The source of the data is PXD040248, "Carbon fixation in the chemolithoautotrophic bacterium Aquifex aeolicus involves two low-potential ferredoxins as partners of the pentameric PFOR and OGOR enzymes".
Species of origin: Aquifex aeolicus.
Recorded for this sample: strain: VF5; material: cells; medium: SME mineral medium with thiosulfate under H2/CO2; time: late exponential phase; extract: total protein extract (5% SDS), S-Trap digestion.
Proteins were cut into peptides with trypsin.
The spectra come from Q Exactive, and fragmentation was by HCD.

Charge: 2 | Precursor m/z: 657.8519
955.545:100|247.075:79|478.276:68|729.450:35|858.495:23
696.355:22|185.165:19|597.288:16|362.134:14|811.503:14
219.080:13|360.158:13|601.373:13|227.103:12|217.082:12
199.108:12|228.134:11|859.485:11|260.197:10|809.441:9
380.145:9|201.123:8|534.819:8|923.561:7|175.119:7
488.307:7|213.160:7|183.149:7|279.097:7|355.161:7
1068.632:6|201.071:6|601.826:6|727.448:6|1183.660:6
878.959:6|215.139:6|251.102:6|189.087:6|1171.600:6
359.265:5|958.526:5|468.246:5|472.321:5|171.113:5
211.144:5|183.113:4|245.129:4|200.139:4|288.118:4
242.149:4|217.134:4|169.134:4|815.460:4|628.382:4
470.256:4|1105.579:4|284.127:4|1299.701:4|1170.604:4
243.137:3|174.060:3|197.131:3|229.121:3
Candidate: MDLPEGALEVIK, probability 99%
PTMs: none | Formula: C58H99N13O19S | Calculated mass: 1313.6901 Da | Precursor mass error: -0.6 ppm | Cleavages seen: 8 of 11 | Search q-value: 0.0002 | Neutral mass: 1313.689 Da
Annotation:
- 955.545: y9
- 247.075: b2
- 478.276: y9²⁺
- 729.450: y7
- 858.495: y8
- 185.165: internal VI-CO
- 597.288: internal PEGALE
- 219.080: a2
- 360.158: b3
- 227.103: internal PE
- 199.108: internal PE-CO
- 260.197: y2
- 201.123: internal DL-CO
- 534.819: y10²⁺
- 488.307: y4
- 213.160: internal VI
- 183.149: internal LP-CO
- 355.161: internal PEGA
- 1068.632: y10
- 1183.660: y11
- 359.265: y3
- 468.246: internal PEGAL
- 211.144: internal LP
- 242.149: internal GAL
- 229.121: internal DL